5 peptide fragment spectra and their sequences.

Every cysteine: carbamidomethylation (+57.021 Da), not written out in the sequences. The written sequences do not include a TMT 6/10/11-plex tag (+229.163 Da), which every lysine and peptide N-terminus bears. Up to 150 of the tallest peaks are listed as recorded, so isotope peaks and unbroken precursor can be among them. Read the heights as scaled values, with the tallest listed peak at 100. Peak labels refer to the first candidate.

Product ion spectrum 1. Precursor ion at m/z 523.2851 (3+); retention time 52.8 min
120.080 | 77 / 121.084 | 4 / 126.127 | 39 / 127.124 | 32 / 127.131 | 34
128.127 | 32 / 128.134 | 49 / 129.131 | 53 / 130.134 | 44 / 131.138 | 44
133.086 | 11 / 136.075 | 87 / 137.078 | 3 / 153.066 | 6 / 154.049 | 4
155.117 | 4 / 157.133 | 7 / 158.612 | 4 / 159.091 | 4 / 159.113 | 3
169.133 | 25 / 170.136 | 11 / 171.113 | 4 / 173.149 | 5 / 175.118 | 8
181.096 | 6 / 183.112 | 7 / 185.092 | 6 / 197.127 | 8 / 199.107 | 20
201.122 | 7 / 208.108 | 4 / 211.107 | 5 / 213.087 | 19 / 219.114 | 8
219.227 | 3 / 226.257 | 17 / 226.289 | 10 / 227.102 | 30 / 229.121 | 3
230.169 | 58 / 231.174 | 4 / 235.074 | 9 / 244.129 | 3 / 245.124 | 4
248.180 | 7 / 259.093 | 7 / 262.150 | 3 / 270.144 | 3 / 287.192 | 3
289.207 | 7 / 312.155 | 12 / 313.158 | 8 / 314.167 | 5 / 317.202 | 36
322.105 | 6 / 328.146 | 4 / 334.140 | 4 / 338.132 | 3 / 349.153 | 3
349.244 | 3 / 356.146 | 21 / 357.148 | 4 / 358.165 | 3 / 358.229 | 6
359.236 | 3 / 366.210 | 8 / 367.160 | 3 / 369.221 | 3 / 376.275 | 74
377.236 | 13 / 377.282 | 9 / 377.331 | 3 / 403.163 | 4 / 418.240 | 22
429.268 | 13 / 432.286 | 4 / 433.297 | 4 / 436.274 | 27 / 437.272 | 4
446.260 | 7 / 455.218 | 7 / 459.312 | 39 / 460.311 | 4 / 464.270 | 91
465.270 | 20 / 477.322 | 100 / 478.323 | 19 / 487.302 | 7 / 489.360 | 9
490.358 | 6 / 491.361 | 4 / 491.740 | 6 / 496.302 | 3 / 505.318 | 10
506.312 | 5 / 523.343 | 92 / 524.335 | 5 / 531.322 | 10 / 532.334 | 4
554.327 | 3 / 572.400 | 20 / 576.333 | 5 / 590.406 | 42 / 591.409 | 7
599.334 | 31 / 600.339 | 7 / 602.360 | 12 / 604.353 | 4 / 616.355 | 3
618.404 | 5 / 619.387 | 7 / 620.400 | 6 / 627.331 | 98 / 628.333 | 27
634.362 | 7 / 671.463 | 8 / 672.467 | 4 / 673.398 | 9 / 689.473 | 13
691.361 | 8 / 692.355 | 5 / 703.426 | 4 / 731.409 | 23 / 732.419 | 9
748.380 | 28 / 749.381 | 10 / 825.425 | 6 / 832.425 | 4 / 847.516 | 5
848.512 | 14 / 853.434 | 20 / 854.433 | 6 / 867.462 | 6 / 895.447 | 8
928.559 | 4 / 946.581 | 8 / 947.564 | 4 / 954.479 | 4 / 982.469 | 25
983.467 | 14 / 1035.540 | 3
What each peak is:
mz,ion
175.118,y1
262.150,y2
418.240,y4
531.322,y5
602.360,y6
673.398,y7
358.229,b1
429.268,b2
576.333,b3
691.361,b4
748.380,b5
895.447,b6
245.124,y2-NH3
120.080,immonium F
230.169,tag ion
126.127,tag reporter
127.124,tag reporter
127.131,tag reporter
128.127,tag reporter
128.134,tag reporter
129.131,tag reporter
130.134,tag reporter
131.138,tag reporter
121.084,immonium F M+1
231.174,tag ion M+1
749.381,b5 M+1
Likeliest peptide: QAFDGFAALGVSR
ID confidence: fairly high

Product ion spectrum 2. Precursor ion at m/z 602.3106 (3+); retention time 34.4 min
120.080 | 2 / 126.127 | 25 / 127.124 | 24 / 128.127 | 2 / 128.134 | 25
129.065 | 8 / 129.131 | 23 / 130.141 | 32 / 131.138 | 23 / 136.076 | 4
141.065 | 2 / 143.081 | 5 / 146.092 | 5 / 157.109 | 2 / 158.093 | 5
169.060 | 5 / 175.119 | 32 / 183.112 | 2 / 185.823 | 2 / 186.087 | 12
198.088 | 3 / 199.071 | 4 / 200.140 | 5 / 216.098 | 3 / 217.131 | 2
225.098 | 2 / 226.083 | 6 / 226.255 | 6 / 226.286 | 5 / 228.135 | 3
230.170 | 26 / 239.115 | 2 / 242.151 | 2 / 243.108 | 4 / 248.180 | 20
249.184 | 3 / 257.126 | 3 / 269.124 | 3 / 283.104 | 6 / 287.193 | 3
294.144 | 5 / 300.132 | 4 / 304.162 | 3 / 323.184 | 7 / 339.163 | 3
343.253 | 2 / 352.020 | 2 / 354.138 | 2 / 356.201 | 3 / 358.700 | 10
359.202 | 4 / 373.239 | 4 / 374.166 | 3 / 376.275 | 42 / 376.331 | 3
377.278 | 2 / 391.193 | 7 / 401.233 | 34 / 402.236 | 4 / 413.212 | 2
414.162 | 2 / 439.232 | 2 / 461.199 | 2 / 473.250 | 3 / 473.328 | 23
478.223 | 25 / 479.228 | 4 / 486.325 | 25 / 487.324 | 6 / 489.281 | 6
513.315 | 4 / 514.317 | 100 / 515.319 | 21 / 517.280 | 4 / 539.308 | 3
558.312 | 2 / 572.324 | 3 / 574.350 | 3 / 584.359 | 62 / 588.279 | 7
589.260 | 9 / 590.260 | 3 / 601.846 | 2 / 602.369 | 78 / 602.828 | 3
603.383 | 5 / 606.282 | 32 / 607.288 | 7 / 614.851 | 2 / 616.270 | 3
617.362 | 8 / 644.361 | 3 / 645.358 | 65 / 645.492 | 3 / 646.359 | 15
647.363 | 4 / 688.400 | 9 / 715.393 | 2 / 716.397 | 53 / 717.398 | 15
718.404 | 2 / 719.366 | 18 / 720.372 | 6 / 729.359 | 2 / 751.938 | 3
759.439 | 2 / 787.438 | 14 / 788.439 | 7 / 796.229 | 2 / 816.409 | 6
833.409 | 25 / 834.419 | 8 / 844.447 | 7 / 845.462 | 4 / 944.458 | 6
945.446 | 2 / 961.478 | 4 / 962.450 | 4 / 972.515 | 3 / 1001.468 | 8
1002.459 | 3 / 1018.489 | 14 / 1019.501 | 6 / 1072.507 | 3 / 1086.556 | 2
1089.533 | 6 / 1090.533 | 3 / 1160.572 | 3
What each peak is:
mz,ion
175.119,y1
304.162,y2
391.193,y3
478.223,y4
606.282,y5
719.366,y6
833.409,y7
961.478,y8
1018.489,y9
1089.533,y10
1160.572,y11
287.193,b1
401.233,b2
514.317,b3
645.358,b4
716.397,b5
787.438,b6
844.447,b7
972.515,b8
1086.556,b9
157.109,y1-H2O
158.093,y1-NH3
374.166,y3-NH3
461.199,y4-NH3
588.279,y5-H2O
589.260,y5-NH3
1001.468,y9-NH3
1072.507,y10-NH3
373.239,a2
486.325,a3
617.362,a4
688.400,a5
759.439,a6
129.065,int AG
143.081,int AA
186.087,int GQ
198.088,int QS-H2O
200.140,int NL-CO
216.098,int QS
228.135,int NL
242.151,int LQ
243.108,int QN
257.126,int AGQ
300.132,int GQN
413.212,int GQNL
230.170,tag ion
126.127,tag reporter
127.124,tag reporter
128.127,tag reporter
128.134,tag reporter
129.131,tag reporter
130.141,tag reporter
131.138,tag reporter
402.236,b2 M+1
479.228,y4 M+1
487.324,a3 M+1
515.319,b3 M+1
590.260,y5-NH3 M+1
607.288,y5 M+1
646.359,b4 M+1
647.363,b4 M+2
717.398,b5 M+1
718.404,b5 M+2
720.372,y6 M+1
788.439,b6 M+1
834.419,y7 M+1
1019.501,y9 M+1
1090.533,y10 M+1
Likeliest peptide: GNLMAAGQNLQSSER
ID confidence: high

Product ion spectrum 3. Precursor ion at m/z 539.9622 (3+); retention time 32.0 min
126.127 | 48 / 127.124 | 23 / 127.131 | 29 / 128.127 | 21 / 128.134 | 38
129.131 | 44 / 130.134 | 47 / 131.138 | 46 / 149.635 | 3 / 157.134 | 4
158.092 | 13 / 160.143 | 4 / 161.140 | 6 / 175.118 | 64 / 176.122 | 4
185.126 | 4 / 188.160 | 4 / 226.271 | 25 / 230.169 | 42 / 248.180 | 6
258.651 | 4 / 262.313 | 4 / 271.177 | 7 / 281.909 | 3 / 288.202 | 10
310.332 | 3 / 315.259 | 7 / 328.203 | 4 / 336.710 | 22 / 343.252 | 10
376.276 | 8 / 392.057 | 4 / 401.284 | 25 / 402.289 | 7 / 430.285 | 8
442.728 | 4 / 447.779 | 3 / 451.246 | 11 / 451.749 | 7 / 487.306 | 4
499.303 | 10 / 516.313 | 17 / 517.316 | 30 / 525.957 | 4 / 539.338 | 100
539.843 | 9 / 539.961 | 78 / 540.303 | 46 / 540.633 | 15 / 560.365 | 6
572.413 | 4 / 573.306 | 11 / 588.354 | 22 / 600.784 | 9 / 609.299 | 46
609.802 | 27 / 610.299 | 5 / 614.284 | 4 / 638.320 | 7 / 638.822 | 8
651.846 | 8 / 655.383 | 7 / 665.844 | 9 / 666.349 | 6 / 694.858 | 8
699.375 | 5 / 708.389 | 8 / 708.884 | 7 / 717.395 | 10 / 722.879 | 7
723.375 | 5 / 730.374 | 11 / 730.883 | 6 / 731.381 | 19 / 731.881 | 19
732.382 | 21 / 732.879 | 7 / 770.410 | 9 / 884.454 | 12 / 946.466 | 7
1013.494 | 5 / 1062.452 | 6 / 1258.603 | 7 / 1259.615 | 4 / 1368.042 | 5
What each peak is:
mz,ion
175.118,y1
288.202,y2
401.284,y3
516.313,y4
336.710,y5^2
451.246,y7^2
638.320,y11^2
343.252,b1
430.285,b2
517.316,b3
588.354,b4
717.395,b5
946.466,b7
609.299,b9^2
665.844,b10^2
158.092,y1-NH3
271.177,y2-NH3
655.383,y5-NH3
770.410,y6-NH3
884.454,y7-NH3
442.728,y7-NH3^2
1013.494,y8-NH3
1258.603,y11-NH3
499.303,b3-H2O
600.784,b9-NH3^2
315.259,a1
539.961,p^3
230.169,tag ion
126.127,tag reporter
127.124,tag reporter
127.131,tag reporter
128.127,tag reporter
128.134,tag reporter
129.131,tag reporter
130.134,tag reporter
131.138,tag reporter
176.122,y1 M+1
402.289,y3 M+1
451.749,y7^2 M+1
609.802,b9^2 M+1
610.299,b9^2 M+2
638.822,y11^2 M+1
666.349,b10^2 M+1
1259.615,y11-NH3 M+1
Likeliest peptide: LSSAENDRDILR
ID confidence: high

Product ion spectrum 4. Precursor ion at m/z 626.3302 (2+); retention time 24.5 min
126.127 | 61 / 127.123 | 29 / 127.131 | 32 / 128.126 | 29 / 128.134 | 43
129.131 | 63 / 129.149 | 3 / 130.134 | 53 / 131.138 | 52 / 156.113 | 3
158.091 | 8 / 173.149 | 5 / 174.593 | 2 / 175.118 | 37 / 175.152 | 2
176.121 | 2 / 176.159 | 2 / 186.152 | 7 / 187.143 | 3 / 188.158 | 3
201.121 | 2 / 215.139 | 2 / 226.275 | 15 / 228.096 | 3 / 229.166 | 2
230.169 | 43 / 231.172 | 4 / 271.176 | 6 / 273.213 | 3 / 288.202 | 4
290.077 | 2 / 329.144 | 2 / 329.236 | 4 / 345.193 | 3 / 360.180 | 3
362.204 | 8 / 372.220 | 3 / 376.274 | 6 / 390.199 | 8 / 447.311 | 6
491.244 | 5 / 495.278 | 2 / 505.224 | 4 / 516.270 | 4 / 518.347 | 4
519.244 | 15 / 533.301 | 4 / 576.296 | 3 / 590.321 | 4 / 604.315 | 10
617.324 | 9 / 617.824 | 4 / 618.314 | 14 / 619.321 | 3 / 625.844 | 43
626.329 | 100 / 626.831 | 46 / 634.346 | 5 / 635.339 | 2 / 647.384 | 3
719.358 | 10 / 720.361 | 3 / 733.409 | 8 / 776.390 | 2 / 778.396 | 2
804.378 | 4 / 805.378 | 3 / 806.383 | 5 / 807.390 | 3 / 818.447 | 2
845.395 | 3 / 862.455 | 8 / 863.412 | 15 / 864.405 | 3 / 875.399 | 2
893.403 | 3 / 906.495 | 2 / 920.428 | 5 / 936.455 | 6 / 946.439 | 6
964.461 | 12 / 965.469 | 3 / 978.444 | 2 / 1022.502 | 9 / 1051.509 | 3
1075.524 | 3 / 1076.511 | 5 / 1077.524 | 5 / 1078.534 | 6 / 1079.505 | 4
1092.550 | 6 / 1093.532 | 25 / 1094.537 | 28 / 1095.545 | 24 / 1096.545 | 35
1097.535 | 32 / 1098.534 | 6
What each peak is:
mz,ion
175.118,y1
288.202,y2
533.301,y5
634.346,y6
733.409,y7
862.455,y8
390.199,b1
519.244,b2
618.314,b3
719.358,b4
806.383,b5
863.412,b6
964.461,b7
158.091,y1-NH3
271.176,y2-NH3
372.220,y3-NH3
516.270,y5-NH3
845.395,b6-H2O
946.439,b7-H2O
362.204,a1
491.244,a2
590.321,a3
778.396,a5
617.324,p-H2O^2
626.329,p^2
230.169,tag ion
126.127,tag reporter
127.123,tag reporter
127.131,tag reporter
128.126,tag reporter
128.134,tag reporter
129.131,tag reporter
130.134,tag reporter
131.138,tag reporter
176.121,y1 M+1
231.172,tag ion M+1
617.824,p-H2O^2 M+1
619.321,b3 M+1
626.831,p^2 M+1
720.361,b4 M+1
807.390,b5 M+1
965.469,b7 M+1
Likeliest peptide: CEVTSGTLR
ID confidence: high

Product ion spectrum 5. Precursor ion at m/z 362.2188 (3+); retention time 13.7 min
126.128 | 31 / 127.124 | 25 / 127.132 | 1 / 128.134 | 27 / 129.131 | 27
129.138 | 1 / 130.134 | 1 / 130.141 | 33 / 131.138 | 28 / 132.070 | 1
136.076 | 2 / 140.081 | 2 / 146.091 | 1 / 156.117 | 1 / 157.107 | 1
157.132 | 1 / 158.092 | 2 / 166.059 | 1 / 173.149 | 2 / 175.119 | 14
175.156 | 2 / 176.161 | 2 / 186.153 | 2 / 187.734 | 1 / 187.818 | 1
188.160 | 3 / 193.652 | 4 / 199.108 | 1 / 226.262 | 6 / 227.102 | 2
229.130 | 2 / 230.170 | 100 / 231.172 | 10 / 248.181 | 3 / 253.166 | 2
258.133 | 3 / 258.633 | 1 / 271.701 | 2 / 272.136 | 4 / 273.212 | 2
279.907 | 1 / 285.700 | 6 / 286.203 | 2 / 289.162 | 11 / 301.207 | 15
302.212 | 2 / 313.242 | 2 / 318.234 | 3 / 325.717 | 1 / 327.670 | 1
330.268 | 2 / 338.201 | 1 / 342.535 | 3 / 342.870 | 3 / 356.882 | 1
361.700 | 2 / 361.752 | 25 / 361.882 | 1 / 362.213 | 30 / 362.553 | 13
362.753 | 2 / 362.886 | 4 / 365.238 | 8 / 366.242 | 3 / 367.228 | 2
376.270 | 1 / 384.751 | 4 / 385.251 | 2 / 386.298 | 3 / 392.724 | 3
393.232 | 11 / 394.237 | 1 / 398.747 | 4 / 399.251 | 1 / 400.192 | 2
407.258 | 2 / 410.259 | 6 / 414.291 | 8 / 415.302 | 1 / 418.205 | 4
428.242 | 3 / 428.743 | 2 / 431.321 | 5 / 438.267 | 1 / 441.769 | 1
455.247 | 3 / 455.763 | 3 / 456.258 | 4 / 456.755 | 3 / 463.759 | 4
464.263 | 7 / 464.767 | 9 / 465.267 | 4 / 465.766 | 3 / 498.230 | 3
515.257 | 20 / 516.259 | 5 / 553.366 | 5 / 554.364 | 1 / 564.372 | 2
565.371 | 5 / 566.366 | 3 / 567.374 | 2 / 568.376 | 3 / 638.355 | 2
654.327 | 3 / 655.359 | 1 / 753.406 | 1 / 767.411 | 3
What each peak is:
mz,ion
175.119,y1
289.162,y2
418.205,y3
515.257,y4
258.133,y4^2
392.724,y6^2
301.207,b1
414.291,b2
285.700,b3^2
398.747,b5^2
157.107,y1-H2O
158.092,y1-NH3
272.136,y2-NH3
400.192,y3-H2O
498.230,y4-NH3
654.327,y5-NH3
327.670,y5-NH3^2
767.411,y6-NH3
553.366,b3-NH3
273.212,a1
386.298,a2
230.170,tag ion
126.128,tag reporter
127.124,tag reporter
127.132,tag reporter
128.134,tag reporter
129.131,tag reporter
129.138,tag reporter
130.134,tag reporter
130.141,tag reporter
131.138,tag reporter
231.172,tag ion M+1
258.633,y4^2 M+1
286.203,b3^2 M+1
302.212,b1 M+1
399.251,b5^2 M+1
516.259,y4 M+1
554.364,b3-NH3 M+1
Likeliest peptide: AIRPENR
ID confidence: high

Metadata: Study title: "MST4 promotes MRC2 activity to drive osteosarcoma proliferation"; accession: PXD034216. Origin (species): Homo sapiens. Digestion of the proteins employed trypsin. MS2 spectra: HCD, acquired on Orbitrap Fusion.